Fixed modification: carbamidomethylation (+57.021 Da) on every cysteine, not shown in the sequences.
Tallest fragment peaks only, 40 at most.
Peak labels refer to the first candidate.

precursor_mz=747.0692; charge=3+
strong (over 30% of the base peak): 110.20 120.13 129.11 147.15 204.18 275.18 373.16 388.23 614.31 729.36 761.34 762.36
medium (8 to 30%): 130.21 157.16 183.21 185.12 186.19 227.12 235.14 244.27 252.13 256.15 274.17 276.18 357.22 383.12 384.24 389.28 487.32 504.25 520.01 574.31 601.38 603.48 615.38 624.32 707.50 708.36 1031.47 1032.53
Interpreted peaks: y1 +K = 147.15, y2 +G = 204.18, y3 +A = 275.18, y4 +I = 388.23, y5 +V = 487.32, y5++ = 244.27, y6 +H = 624.32, y10++ = 520.01, b3 +KLN(deam) = 357.22, b6 +SAV = 614.31, b7 +F = 761.34, b12++ = 601.38, y1-H2O = 129.11, immonium H = 110.20, immonium F = 120.13, b6 13C = 615.38, b7 13C = 762.36
Ranking:
#1 KLN(deam)SAVFPSAQGGPLM(ox)HVIAGK - 0.85
Chemical formula: C100H163N27O29S
Calculated mass: 2238.1831 Da
Explained intensity: 56%
Cleavages seen: 10 of 21
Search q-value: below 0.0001

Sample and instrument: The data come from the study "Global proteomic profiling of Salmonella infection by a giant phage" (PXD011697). The sample was taken from Salmonella phage SPN3US. The sample: material: cells; medium: M9CA medium with glucose. Digestion protease: trypsin. Acquisition instrument: Orbitrap Fusion Lumos. Fragment masses are of low resolution, good to about 0.5 m/z.